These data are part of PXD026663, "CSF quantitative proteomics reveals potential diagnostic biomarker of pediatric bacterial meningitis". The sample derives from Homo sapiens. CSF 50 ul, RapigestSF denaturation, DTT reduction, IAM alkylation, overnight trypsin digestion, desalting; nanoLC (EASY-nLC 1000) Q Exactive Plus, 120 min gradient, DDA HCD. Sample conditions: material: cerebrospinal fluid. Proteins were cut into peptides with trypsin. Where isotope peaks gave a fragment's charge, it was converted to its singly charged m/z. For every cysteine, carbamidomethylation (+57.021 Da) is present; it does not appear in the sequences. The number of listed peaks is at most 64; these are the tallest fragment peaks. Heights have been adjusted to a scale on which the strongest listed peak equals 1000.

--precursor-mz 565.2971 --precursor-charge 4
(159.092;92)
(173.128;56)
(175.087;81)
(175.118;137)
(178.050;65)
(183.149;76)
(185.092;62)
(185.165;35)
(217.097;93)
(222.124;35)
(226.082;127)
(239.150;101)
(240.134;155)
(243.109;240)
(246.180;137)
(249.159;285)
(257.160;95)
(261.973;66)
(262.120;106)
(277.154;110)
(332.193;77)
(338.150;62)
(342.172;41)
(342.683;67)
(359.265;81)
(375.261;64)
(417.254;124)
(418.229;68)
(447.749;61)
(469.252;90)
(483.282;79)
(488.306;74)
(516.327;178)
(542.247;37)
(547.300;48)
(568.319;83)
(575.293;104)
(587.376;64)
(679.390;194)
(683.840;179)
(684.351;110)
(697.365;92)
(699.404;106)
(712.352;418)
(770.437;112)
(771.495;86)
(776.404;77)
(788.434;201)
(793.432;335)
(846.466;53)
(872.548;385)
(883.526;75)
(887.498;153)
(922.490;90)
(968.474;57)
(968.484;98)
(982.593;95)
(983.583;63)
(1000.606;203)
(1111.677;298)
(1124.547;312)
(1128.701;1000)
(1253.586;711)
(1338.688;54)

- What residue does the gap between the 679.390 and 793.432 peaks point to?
  The step is 114.042; asparagine (N) has residue mass 114.043 and matches it.

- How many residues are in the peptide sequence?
  The peptide is 19 residues long.

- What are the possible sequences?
  SRPSFHPLSDELVNYVNKR, probability 99%

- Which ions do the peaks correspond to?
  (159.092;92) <unknown>
(173.128;56) <unknown>
(175.087;81) <unknown>
(175.118;137) <y1>
(178.050;65) <unknown>
(183.149;76) <unknown>
(185.092;62) <unknown>
(185.165;35) <unknown>
(217.097;93) <unknown>
(222.124;35) <unknown>
(226.082;127) <unknown>
(239.150;101) <unknown>
(240.134;155) <unknown>
(243.109;240) <unknown>
(246.180;137) <unknown>
(249.159;285) <unknown>
(257.160;95) <unknown>
(261.973;66) <unknown>
(262.120;106) <unknown>
(277.154;110) <unknown>
(332.193;77) <unknown>
(338.150;62) <unknown>
(342.172;41) <unknown>
(342.683;67) <unknown>
(359.265;81) <unknown>
(375.261;64) <unknown>
(417.254;124) <y3>
(418.229;68) <unknown>
(447.749;61) <unknown>
(469.252;90) <unknown>
(483.282;79) <unknown>
(488.306;74) <unknown>
(516.327;178) <y4>
(542.247;37) <int(PLSDE)>
(547.300;48) <a5>
(568.319;83) <unknown>
(575.293;104) <b5>
(587.376;64) <unknown>
(679.390;194) <y5>
(683.840;179) <b12++>
(684.351;110) <unknown>
(697.365;92) <unknown>
(699.404;106) <unknown>
(712.352;418) <b6>
(770.437;112) <unknown>
(771.495;86) <unknown>
(776.404;77) <y6-NH3>
(788.434;201) <unknown>
(793.432;335) <y6>
(846.466;53) <unknown>
(872.548;385) <unknown>
(883.526;75) <unknown>
(887.498;153) <unknown>
(922.490;90) <b8>
(968.474;57) <unknown>
(968.484;98) <unknown>
(982.593;95) <unknown>
(983.583;63) <unknown>
(1000.606;203) <unknown>
(1111.677;298) <unknown>
(1124.547;312) <b10>
(1128.701;1000) <unknown>
(1253.586;711) <b11>
(1338.688;54) <unknown>

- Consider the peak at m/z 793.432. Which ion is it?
  Identity of m/z 793.432: y6 - the last 6 residues (NYVNKR), charge 1+.

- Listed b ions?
  b5, b6, b8, b10, b11 and b12.

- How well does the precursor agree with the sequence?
  The m/z calculates to 565.2974, so the error is -0.5 ppm.

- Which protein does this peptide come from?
  Cathepsin B (CTSB, P07858), residues 19 to 37.